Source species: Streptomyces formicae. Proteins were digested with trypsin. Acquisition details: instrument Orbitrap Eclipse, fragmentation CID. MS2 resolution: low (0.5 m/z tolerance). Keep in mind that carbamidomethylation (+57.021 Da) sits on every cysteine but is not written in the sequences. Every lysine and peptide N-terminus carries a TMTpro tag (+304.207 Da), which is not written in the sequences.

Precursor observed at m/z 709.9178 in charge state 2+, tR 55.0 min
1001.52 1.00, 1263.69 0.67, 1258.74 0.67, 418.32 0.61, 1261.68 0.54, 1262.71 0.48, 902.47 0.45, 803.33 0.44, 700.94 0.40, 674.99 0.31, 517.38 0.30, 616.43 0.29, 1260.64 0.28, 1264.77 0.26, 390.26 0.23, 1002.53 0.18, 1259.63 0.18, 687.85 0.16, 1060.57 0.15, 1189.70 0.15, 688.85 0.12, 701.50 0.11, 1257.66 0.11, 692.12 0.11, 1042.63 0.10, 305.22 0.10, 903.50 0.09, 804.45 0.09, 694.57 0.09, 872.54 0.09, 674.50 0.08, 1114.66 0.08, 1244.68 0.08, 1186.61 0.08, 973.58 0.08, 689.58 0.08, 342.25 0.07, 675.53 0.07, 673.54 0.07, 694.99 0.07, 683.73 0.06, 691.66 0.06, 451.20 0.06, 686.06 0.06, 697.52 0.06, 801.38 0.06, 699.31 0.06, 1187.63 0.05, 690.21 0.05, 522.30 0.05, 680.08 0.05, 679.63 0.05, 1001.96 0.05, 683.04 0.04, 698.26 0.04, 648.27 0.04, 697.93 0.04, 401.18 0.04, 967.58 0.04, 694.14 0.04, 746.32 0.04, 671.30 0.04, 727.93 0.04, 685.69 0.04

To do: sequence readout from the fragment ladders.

The precursor's neutral mass is 1417.821 Da, given m/z 709.9178 and charge 2+.

For the y series, read from the C-terminus and start from water plus a proton (19.018):
y(n) 746.32: +727.30 = residues not identified by this step
y(n) 803.33: +57.01 = G
y(n) 902.47: +99.14 = V
y(n) 1001.52: +99.05 = V
Difference between MH+ and the last y ion: 417.31 = L/I with the terminal +304.21

b ladder, read from the N-terminal end, beginning with a proton (1.007):
b1 418.32: +417.31 = L/I with the terminal +304.21
b2 517.38: +99.06 = V
b3 616.43: +99.05 = V
b4 673.54: +57.11 = G
b(n) 801.38: +127.84 = a gap (could be Q, or A + G, in either order)
b(n) 872.54: +71.16 = A
b(n) 973.58: +101.04 = T
b(n) 1060.57: +86.99 = S
b(n) 1244.68: +184.11 = a gap (could be A + L/I, or P + S, in either order)
Between the last b ion and the whole peptide (MH+ - H2O): 156.14 = R

Putting the steps together: LVVG<gap 127.84>ATS<gap 184.11>R. This is not a full sequence. Any L could be I.

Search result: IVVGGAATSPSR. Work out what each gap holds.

- GA: calculated 128.059, observed 127.84
- PS: calculated 184.085, observed 184.11
Calculated mass 1417.821 Da; observed 1417.821 Da.

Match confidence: 99%
What each peak is: 342.25 = y3-NH3, 390.26 = a1, 418.32 = b1, 517.38 = b2, 616.43 = b3, 671.30 = y7-H2O, 673.54 = b4, 700.94 = parent-H2O²⁺, 746.32 = y8, 801.38 = b6, 803.33 = y9, 804.45 = y9 M+1, 872.54 = b7, 902.47 = y10, 903.50 = y10 M+1, 973.58 = b8, 1001.52 = y11, 1042.63 = b9-H2O, 1060.57 = b9, 1244.68 = b11